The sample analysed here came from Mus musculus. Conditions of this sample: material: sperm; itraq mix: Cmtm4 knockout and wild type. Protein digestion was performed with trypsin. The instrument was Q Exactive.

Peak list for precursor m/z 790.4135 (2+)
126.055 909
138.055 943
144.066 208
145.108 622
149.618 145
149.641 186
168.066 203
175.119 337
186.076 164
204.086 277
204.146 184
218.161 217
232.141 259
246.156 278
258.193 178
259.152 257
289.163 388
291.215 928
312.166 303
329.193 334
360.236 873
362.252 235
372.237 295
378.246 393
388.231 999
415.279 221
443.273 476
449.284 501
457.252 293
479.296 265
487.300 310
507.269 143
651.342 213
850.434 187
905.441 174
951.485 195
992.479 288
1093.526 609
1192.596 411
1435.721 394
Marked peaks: b3 (388.231) | a3 (360.236) | intact tag (145.108) | y10 (1093.526) | y11 (1192.596) | b2 (289.163) | y1 (175.119) | y3 (329.193) | b4 (487.300) | y3-NH3 (312.166) | y4 (457.252) | y9 (992.479) | b1 (232.141) | a1 (204.146) | y8 (905.441)
Peptide: (+144.10)-SGVVTSATFEQPGR (confident)
Calculated monoisotopic mass: 1578.8124 Da
Precursor error: +0.0 ppm
Bonds covered: 9 of 13
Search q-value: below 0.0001
From protein: CDP-diacylglycerol--glycerol-3-phosphate 3-phosphatidyltransferase, mitochondrial (Pgs1, Q8BHF7)
Taxon: Mus musculus
Residues the ladder does not order: A7-E10, P12-G13